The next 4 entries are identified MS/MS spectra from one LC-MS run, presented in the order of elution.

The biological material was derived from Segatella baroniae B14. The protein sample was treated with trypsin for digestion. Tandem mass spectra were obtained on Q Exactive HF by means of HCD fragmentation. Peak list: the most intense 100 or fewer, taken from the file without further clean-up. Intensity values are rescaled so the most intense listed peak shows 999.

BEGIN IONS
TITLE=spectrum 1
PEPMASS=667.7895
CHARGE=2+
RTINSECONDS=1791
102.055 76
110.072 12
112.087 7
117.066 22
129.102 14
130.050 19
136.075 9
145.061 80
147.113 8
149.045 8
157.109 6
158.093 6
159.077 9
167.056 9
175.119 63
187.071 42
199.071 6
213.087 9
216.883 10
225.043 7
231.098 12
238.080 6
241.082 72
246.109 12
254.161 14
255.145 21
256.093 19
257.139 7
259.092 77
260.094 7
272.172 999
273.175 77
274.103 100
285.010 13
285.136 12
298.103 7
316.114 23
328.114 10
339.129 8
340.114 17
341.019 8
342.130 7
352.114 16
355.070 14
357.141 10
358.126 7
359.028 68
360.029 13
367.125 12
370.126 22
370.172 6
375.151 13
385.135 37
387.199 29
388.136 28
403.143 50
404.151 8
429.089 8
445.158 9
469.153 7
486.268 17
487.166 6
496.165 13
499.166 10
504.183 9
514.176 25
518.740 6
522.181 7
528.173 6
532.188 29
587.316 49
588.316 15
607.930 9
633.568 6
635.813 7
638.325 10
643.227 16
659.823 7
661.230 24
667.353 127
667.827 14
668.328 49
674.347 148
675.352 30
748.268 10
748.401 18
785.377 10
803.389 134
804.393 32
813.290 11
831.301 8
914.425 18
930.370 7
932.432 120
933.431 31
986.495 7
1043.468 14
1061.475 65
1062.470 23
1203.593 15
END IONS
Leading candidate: SGEEEESTVDPR - 99%
Modifications: none | Theoretical neutral mass: 1333.5634 Da | Matched intensity: 80% | Bond coverage: 10 of 11
Fragment matches:
mz,ion
175.119,y1
272.172,y2
387.199,y3
486.268,y4
587.316,y5
674.347,y6
803.389,y7
932.432,y8
1061.475,y9
145.061,b2
274.103,b3
403.143,b4
532.188,b5
661.230,b6
748.268,b7
157.109,y1-H2O
158.093,y1-NH3
254.161,y2-H2O
255.145,y2-NH3
370.172,y3-NH3
785.377,y7-H2O
914.425,y8-H2O
1043.468,y9-H2O
256.093,b3-H2O
385.135,b4-H2O
514.176,b5-H2O
831.301,b8-H2O
930.370,b9-H2O
117.066,a2
246.109,a3
375.151,a4
159.077,internal GE-CO
187.071,internal GE
213.087,internal DP
231.098,internal EE-CO
241.082,internal EE-H2O
259.092,internal EE
298.103,internal GEE-H2O
316.114,internal GEE
370.126,internal EEE-H2O
388.136,internal EEE
445.158,internal GEEE
102.055,Imm-E
112.087,Imm-R-NH3
260.094,internal EE 13C
273.175,y2 13C
588.316,y5 13C
675.352,y6 13C
804.393,y7 13C
933.431,y8 13C
1062.470,y9 13C

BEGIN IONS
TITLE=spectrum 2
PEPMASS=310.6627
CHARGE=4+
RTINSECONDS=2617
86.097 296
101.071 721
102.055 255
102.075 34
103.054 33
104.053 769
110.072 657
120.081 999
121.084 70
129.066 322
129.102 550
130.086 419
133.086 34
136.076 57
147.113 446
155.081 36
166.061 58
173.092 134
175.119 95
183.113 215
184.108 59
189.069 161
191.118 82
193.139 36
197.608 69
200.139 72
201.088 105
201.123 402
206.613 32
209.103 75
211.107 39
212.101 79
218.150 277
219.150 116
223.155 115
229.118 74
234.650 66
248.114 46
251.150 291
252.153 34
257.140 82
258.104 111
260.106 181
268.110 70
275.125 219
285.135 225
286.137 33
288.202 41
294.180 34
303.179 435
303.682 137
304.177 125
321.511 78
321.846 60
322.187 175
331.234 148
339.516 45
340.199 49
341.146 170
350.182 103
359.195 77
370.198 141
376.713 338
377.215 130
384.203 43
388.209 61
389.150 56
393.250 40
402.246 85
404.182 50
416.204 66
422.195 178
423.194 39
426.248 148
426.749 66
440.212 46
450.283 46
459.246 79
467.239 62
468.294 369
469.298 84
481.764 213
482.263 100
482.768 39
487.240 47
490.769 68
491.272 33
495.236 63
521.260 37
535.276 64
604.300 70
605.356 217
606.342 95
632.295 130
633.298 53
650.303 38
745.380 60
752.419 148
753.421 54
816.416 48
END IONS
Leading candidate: MGAEVFHHLAK - 99%
Modifications: none | Theoretical neutral mass: 1238.6230 Da | Matched intensity: 79% | Bond coverage: 10 of 10
Fragment matches:
mz,ion
147.113,y1
218.150,y2
331.234,y3
468.294,y4
234.650,y4^2
605.356,y5
303.179,y5^2
752.419,y6
376.713,y6^2
426.248,y7^2
490.769,y8^2
370.198,y10^3
189.069,b2
260.106,b3
389.150,b4
129.102,y1-H2O
130.086,y1-NH3
200.139,y2-H2O
201.123,y2-NH3
450.283,y4-H2O
481.764,y8-H2O^2
101.071,internal GA-CO
129.066,internal GA
173.092,internal AE-CO
201.088,internal AE
211.107,internal EV-H2O
223.155,internal HL-CO
229.118,internal EV
251.150,internal HL
257.140,internal FH-CO
275.125,internal HH
285.135,internal FH
322.187,internal HLA
384.203,internal VFH
388.209,internal HHL
422.195,internal FHH
459.246,internal HHLA
521.260,internal VFHH
535.276,internal FHHL
86.097,Imm-L/I
102.055,Imm-E
104.053,Imm-M
110.072,Imm-H
120.081,Imm-F
102.075,internal GA-CO 13C
121.084,Imm-F 13C
252.153,internal HL 13C
286.137,internal FH 13C
303.682,y5^2 13C
377.215,y6^2 13C
423.194,internal FHH 13C
426.749,y7^2 13C
469.298,y4 13C
482.263,y8-H2O^2 13C
482.768,y8-H2O^2 13C2
491.272,y8^2 13C
753.421,y6 13C

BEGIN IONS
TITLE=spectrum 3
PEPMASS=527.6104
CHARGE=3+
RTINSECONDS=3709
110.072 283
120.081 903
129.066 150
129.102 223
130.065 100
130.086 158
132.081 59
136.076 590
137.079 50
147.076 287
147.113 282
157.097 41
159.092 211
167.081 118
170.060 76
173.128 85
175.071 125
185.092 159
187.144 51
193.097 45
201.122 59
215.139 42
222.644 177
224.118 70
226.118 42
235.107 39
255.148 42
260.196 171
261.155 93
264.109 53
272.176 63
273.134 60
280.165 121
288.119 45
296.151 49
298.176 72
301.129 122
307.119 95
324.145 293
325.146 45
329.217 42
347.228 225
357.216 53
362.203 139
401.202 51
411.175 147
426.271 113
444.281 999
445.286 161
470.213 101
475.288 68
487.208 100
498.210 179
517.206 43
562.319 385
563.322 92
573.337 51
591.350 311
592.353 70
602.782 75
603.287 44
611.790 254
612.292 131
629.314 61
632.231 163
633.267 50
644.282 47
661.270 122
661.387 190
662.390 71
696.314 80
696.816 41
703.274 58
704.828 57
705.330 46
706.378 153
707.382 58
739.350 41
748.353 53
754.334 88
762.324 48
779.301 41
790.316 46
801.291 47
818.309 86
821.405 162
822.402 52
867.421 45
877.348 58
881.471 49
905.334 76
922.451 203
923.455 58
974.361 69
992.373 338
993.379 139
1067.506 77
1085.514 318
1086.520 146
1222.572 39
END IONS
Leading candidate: LTADIDAGYVSLTNK - 99%
Modifications: none | Theoretical neutral mass: 1579.8094 Da | Matched intensity: 20% | Bond coverage: 10 of 14
Fragment matches:
mz,ion
147.113,y1
261.155,y2
362.203,y3
475.288,y4
562.319,y5
661.387,y6
881.471,y8
215.139,b2
401.202,b4
629.314,b6
129.102,y1-H2O
130.086,y1-NH3
187.144,a2
136.076,Imm-Y
137.079,Imm-Y 13C
563.322,y5 13C
662.390,y6 13C
Likely interfering peptide: SSWHYTDDFPSIK, 3+, precursor 528.24. Ions: b2 175.071, y2 260.196, y3 347.228, y4 444.281, b4 498.210, y5 591.350, b5 661.270, y6 706.378, b6 762.324, y7 821.405, b7 877.348, y8 922.451, b8 992.373, y9 1085.514, y10 1222.572

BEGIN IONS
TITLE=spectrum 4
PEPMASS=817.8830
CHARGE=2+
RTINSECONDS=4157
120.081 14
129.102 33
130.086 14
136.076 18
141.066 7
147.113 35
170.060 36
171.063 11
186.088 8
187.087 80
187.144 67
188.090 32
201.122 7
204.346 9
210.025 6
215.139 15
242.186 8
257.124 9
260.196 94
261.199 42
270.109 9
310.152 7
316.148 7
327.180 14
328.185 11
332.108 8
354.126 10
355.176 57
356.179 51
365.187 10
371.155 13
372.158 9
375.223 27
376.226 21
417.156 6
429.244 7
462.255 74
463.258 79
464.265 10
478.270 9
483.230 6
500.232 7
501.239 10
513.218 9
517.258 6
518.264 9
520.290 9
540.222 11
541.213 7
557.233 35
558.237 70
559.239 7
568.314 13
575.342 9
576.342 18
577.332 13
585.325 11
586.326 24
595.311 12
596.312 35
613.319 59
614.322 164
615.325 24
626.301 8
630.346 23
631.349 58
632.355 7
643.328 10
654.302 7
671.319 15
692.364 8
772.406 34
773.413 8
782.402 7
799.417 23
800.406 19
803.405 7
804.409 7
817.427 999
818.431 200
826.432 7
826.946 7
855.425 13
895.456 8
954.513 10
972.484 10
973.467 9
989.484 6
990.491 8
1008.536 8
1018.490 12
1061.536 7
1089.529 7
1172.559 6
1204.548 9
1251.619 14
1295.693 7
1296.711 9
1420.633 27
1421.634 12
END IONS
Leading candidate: TISEDAYYDVISMK - 90%
Modifications: none | Theoretical neutral mass: 1633.7545 Da | Matched intensity: 10% | Bond coverage: 10 of 13
Fragment matches:
mz,ion
147.113,y1
365.187,y3
478.270,y4
577.332,y5
692.364,y6
855.425,y7
1018.490,y8
1089.529,y9
1204.548,y10
1420.633,y12
215.139,b2
129.102,y1-H2O
130.086,y1-NH3
501.239,y8-NH3^2
187.144,a2
136.076,Imm-Y
1421.634,y12 13C
Likely interfering peptide: ANAMNAAWGGQWDLK, 2+, precursor 816.88. Ions: b2 186.088, b3 257.124, y2 260.196, y3 375.223, y7 803.405, y8 989.484